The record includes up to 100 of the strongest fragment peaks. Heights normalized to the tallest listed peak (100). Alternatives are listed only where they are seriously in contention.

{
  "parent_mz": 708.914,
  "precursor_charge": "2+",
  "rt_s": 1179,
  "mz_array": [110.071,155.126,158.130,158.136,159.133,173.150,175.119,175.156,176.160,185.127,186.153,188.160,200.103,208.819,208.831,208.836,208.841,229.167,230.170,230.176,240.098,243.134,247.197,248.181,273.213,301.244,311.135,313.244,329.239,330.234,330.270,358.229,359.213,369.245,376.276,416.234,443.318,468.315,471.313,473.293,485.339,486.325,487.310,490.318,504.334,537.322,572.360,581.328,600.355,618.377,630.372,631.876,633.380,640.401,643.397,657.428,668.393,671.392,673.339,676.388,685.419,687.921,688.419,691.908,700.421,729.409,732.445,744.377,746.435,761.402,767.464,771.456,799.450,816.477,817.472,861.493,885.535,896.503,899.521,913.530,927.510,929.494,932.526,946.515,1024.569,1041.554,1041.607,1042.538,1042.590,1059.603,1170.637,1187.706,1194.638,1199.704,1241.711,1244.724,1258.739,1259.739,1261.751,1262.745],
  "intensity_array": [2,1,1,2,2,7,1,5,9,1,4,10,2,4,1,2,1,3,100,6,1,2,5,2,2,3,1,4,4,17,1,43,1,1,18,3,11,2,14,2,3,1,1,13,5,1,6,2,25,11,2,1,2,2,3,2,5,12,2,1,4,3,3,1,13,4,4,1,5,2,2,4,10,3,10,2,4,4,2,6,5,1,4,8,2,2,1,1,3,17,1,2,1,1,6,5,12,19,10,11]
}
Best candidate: [TMT6plex]-QIEAQQNK[TMT6plex] (prob. 99%)
Molecular formula: C55[13C]8H107N15[15N]2O19; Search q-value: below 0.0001; Source protein: RNA polymerase II-associated protein 3 (RPAP3, Q9H6T3); Position in protein: 272-279; Order not shown by the fragments: none
Marked peaks:
- y1+, 376.28
- y2+, 490.32
- y3+, 618.38
- y4+, 746.44
- y5+, 817.47
- y6+, 946.52
- y7+, 1059.60
- b1+, 358.23
- b2+, 471.31
- b3+, 600.36
- b4+, 671.39
- b5+, 799.45
- b6+, 927.51
- b7+, 1041.55
- y2-NH3+, 473.29
- y4-NH3+, 729.41
- y6-NH3+, 929.49
- a1+, 330.23
- a2+, 443.32
- a3+, 572.36
- a4+, 643.40
- a5+, 771.46
- whole tag, 230.17

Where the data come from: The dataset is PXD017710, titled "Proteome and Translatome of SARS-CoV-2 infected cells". Sample origin: Homo sapiens. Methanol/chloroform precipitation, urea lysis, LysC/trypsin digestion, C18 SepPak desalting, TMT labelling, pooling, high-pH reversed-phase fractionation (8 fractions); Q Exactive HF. Conditions of this sample: run type: fraction series; material: cells; fraction: 3. Protein digestion was performed with trypsin. The fragmentation method was HCD, and the measurements were made on Q Exactive HF.